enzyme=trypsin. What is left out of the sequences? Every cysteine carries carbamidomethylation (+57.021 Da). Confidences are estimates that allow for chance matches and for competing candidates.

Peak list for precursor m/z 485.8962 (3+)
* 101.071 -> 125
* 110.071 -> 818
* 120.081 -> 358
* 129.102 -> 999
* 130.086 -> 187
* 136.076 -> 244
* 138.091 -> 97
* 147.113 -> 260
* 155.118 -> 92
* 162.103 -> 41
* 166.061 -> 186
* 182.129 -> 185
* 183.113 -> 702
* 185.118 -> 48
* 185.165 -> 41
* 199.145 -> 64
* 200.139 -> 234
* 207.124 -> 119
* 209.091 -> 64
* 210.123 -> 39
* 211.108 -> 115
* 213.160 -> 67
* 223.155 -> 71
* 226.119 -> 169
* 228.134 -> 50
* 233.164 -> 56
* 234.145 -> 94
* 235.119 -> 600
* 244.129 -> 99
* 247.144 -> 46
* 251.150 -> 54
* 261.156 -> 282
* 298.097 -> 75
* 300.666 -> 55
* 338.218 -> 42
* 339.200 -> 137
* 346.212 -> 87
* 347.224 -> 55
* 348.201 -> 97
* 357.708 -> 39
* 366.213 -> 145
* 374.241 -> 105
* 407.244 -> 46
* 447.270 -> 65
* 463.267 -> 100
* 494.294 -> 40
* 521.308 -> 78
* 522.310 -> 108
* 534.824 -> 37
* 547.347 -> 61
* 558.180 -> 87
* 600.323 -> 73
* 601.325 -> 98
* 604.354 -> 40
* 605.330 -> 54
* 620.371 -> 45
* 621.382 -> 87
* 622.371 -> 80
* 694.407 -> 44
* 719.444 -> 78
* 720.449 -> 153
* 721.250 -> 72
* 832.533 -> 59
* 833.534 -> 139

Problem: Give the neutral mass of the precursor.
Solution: 1454.667 Da; that is (m/z − 1.00728) times 3.

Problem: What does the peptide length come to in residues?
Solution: It contains 11 residues.

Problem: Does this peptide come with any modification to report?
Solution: No.

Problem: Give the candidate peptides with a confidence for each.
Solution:
- HCMEYLQFLSK | 99%

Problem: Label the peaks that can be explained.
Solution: 147.11 [y1]; 234.15 [y2]; 494.29 [y4]; 298.10 [b2]; 558.18 [b4]; 129.10 [y1-H2O]; 130.09 [y1-NH3]; 605.33 [y5-NH3]; 101.07 [imm Q]; 110.07 [imm H]; 120.08 [imm F]; 136.08 [imm Y]

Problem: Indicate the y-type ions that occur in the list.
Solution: y1, y2 and y4.

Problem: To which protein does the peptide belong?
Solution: Uncharacterized protein (F7218_01725, A0A7K1NYV7, Helicobacter pylori), residues 12 to 22; the same sequence is also encoded elsewhere (other genes: 4).